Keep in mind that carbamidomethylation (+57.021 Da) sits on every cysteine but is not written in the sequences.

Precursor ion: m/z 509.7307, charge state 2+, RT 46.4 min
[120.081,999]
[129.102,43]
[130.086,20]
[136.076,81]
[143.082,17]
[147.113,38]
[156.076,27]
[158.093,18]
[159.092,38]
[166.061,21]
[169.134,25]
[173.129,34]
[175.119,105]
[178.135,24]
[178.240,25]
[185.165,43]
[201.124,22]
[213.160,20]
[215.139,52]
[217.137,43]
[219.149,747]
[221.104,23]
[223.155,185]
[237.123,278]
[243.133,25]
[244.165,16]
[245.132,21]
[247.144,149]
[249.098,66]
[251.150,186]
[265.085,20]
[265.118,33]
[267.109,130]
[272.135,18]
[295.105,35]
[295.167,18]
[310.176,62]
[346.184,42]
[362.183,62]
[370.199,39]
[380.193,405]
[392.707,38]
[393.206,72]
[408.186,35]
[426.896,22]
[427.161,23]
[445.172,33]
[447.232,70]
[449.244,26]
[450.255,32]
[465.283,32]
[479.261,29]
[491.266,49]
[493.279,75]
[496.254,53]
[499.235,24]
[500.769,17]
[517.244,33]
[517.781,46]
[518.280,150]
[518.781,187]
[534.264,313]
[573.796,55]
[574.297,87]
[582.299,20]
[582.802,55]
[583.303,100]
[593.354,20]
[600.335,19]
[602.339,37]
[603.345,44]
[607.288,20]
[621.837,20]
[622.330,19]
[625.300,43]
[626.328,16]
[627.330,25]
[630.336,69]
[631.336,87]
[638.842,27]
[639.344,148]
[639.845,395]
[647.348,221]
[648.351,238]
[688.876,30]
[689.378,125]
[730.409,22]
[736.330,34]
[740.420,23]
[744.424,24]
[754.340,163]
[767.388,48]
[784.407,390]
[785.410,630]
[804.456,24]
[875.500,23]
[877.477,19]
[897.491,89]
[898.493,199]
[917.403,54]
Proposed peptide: TYEEWYK (strong)
Chemical formula: C49H63N9O15 | Monoisotopic mass: 1017.4444 Da | Explained intensity: 10% | Bonds covered: 6 of 6 | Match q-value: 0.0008 | Residues whose order the peaks leave open: none
Fragment ions:
129.10 y1-18
130.09 y1-17
136.08 imm(Y)
147.11 y1
159.09 imm(W)
237.12 a2
265.12 b2
310.18 y2
496.25 y3
607.29 y4-18
625.30 y4
736.33 y5-18
754.34 y5
917.40 y6
Further peaks fit a co-eluting peptide: FVLEHIHISTGNR/3 at m/z 508.28, with y1 175.12, b2 247.14, y3 346.18, y4 447.23, y5 534.26, b5 626.33, y6 647.35, y7 784.41, y8 897.49

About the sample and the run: Sample source (organism): Moorella thermoacetica ATCC 39073. Experimental condition: strain: ATCC 39073. The protease used was trypsin. Instrument: Orbitrap Fusion Lumos (fragmentation by HCD).